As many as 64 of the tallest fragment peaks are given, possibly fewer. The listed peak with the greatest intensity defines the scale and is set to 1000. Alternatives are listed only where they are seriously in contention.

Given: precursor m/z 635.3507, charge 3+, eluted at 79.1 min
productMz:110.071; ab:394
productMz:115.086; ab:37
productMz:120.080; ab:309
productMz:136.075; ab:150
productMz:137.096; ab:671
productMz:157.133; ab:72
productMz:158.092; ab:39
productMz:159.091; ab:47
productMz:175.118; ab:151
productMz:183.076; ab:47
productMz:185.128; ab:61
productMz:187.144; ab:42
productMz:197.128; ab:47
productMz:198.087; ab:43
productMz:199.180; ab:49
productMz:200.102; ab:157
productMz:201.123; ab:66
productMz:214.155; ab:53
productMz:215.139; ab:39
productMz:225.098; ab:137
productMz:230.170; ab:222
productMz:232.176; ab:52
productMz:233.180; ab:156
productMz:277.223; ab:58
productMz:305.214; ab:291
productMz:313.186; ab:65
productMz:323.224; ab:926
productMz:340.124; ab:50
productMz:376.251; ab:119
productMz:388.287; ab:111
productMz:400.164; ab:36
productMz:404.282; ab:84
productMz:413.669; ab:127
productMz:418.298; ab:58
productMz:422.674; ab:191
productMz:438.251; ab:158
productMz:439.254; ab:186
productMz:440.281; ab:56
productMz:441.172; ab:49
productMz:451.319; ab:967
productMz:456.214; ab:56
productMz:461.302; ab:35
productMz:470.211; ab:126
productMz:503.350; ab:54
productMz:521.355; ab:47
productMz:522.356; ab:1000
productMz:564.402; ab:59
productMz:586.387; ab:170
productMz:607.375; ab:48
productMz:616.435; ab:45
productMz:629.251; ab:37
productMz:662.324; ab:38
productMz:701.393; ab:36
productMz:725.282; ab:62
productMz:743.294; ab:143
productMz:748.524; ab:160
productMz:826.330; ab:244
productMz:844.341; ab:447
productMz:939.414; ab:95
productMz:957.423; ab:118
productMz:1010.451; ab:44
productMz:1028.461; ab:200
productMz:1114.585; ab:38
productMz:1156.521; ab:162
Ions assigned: 451.32 = y1 +K[+304.2071]; 522.36 = y2 +A; 748.52 = y4 +LL; 225.10 = b2 +SH; 340.12 = b3 +D; 441.17 = b4 +T; 629.25 = b6 +TS; 743.29 = b7 +N; 844.34 = b8 +T; 422.67 = b8++; 957.42 = b9 +L; 1028.46 = b10 +A; 1156.52 = b11 +Q; 725.28 = b7-H2O; 826.33 = b8-H2O; 413.67 = b8-H2O++; 939.41 = b9-H2O; 470.21 = b9-H2O++; 1010.45 = b10-H2O; 157.13 = int LA-CO; 185.13 = int LA; 187.14 = int TL-CO; 197.13 = int TL-H2O; 200.10 = int AQ; 215.14 = int TL; 313.19 = int LAQ; 110.07 = imm H; 305.21 = intact tag
Rank 1: SHDTTSNTLAQLLAK[+304.2071] (prob. 99%)
PTMs: a TMTpro tag on K15
Mass error: -1.7 ppm
Neutral mass: 1903.030 Da
Order not fixed by the main ion series: S1-H2, T5-S6

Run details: In terms of species, the sample is from Homo sapiens. The peptides come from proteins digested with trypsin. For these measurements the instrument was Orbitrap Exploris 480 and fragmentation was done by HCD.